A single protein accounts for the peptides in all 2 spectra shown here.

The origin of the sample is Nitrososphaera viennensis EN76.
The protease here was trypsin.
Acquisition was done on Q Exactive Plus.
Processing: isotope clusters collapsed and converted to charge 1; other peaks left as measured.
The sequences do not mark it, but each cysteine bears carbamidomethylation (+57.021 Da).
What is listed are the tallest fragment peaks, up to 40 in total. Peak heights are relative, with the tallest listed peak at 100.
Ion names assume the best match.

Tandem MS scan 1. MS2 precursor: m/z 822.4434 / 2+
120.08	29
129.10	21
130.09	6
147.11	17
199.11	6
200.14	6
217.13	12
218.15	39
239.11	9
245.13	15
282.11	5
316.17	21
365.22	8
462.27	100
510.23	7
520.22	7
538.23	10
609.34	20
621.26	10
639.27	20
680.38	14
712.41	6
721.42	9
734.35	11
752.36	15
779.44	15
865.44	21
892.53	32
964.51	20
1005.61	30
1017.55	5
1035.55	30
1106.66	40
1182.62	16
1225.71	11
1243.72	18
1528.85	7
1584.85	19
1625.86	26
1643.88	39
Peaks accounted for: 120.08 [imm F] | 129.10 [y1-18] | 130.09 [y1-17] | 147.11 [y1] | 199.11 [PT internal] | 200.14 [y2-18] | 217.13 [FP-28 internal] | 218.15 [y2] | 239.11 [TH internal] | 245.13 [FP internal] | 282.11 [b3-18] | 316.17 [AFP internal] | 365.22 [y3] | 462.27 [y4] | 510.23 [a5] | 520.22 [b5-18] | 538.23 [b5] | 609.34 [y5] | 621.26 [b6-18] | 639.27 [b6] | 680.38 [y6] | 712.41 [y13-18^2] | 721.42 [y13^2] | 734.35 [b7-18] | 752.36 [b7] | 779.44 [y7] | 865.44 [b8] | 892.53 [y8] | 964.51 [b9] | 1005.61 [y9] | 1035.55 [b10] | 1106.66 [y10] | 1182.62 [b11] | 1225.71 [y11-18] | 1243.72 [y11] | 1528.85 [y14] | 1643.88 [precursor]
Proposed peptide: DSPTHTIIVAFPFAK
Reliability: 99%

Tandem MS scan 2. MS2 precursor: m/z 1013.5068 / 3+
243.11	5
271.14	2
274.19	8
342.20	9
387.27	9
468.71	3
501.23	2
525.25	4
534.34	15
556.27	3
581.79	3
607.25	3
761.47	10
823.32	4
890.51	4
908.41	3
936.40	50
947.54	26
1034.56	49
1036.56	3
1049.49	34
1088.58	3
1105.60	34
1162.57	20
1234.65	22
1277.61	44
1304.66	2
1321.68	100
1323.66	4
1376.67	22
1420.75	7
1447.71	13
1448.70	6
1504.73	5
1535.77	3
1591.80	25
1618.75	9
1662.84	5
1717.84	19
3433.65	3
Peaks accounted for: 243.11 [AGN internal] | 274.19 [y2] | 342.20 [LLD internal] | 387.27 [y3] | 468.71 [b8^2] | 525.25 [b9^2] | 534.34 [y4] | 581.79 [b10^2] | 607.25 [b5] | 761.47 [y6] | 823.32 [b7] | 890.51 [y7] | 908.41 [a8] | 936.40 [b8] | 947.54 [y8] | 1034.56 [y9] | 1049.49 [b9] | 1088.58 [y10-17] | 1105.60 [y10] | 1162.57 [b10] | 1234.65 [y11] | 1277.61 [b11] | 1304.66 [y12-17] | 1321.68 [y12] | 1376.67 [b12] | 1420.75 [y13] | 1447.71 [b13] | 1504.73 [b14] | 1591.80 [y15] | 1618.75 [b15] | 1662.84 [y16] | 1717.84 [b16]
Proposed peptide: RDGYDESILLDVAGNVSEASGENIFLVR
Reliability: 99%

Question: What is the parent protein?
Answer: Branched-chain-amino-acid aminotransferase (ilvE1, A0A060HE93).

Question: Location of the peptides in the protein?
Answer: DSPTHTIIVAFPFAK (116-130), RDGYDESILLDVAGNVSEASGENIFLVR (174-201).

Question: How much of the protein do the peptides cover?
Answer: Of 305 residues, they cover 43 (14%).